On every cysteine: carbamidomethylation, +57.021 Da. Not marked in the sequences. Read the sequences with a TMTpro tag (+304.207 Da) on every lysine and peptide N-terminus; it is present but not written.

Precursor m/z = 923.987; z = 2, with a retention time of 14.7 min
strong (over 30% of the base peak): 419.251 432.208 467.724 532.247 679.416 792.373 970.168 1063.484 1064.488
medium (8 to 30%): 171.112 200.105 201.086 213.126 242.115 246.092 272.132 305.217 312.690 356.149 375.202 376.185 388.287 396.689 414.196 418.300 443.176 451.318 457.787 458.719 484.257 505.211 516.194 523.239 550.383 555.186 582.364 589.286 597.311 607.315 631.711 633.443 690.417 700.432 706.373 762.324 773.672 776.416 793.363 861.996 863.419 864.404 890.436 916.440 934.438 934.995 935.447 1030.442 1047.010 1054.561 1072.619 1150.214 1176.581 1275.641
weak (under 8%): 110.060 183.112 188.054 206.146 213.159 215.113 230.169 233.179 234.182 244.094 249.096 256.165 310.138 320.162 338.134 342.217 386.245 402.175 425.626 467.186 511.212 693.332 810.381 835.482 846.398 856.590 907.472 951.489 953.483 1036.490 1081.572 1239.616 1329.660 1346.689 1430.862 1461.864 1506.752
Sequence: NEEDAAELVALAQAV
Chance of being right: 99%
Modified residues: only the fixed ones | Share of listed intensity explained: 18% | Cleavages seen: 8 of 14 | Source protein: Ubiquitin-like modifier-activating enzyme 1 (UBA1, P22314) | Observed mass: 1845.959 Da | Termini: one end was not made by the enzyme
What each peak is: 419.251 [b1], 792.373 [b4], 863.419 [b5], 934.438 [b6], 1063.484 [b7], 1176.581 [b8], 1275.641 [b9], 1346.689 [b10], 171.112 [y2-H2O], 916.440 [b6-H2O], 1329.660 [b10-NH3], 305.217 [intact tag]

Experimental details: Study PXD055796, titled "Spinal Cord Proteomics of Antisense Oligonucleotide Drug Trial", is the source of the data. Origin (species): Homo sapiens. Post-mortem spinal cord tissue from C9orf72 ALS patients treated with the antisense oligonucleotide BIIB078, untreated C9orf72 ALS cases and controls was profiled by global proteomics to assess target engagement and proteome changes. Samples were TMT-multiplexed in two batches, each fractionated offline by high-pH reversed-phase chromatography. Sample details: run type: fraction series; material: spinal cord tissue; extract: high-pH reversed-phase peptide fraction; fraction: 43. The proteins were cleaved with trypsin. Note that the data were acquired on Orbitrap Astral with HCD fragmentation.